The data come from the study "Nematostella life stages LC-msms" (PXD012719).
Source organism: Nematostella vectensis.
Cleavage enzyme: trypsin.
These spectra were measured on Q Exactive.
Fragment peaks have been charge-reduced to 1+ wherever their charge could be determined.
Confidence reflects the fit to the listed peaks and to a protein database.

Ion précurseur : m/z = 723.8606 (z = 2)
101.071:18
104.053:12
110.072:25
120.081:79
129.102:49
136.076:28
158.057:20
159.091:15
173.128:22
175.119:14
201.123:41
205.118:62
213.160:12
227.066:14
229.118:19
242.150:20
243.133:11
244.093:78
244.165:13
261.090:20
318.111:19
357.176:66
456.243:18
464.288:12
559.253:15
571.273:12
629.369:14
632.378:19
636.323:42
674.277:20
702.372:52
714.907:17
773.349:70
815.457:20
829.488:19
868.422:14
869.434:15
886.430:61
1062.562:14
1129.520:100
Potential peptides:
1) MEGLQDVIQDIVS	99%
PTMs: none; Theoretical neutral mass: 1445.7072 Da; Precursor mass error: -0.4 ppm; Intensity explained: 42%; Cleavages seen: 8 of 12; From protein: Vitellogenin (NEMVEDRAFT_v1g205229, A7S177); Position in protein: 768-780; Taxon: Nematostella vectensis; Termini: one end was not made by the enzyme; Residues whose order the peaks leave open: M1-E2, L4-Q5, Q9-D10, V12-S13
Matched peaks:
101.071:18 immonium Q
104.053:12 immonium M
110.072:25 ?
120.081:79 ?
129.102:49 ?
136.076:28 ?
158.057:20 ?
159.091:15 ?
173.128:22 ?
175.119:14 ?
201.123:41 ?
205.118:62 y2
213.160:12 ?
227.066:14 ?
229.118:19 ?
242.150:20 ?
243.133:11 ?
244.093:78 ?
244.165:13 ?
261.090:20 b2
318.111:19 b3
357.176:66 int(LQD)
456.243:18 int(LQDV)
464.288:12 ?
559.253:15 b5
571.273:12 ?
629.369:14 ?
632.378:19 ?
636.323:42 ?
674.277:20 b6
702.372:52 ?
714.907:17 ?
773.349:70 b7
815.457:20 ?
829.488:19 ?
868.422:14 b8-18
869.434:15 ?
886.430:61 b8
1062.562:14 ?
1129.520:100 b10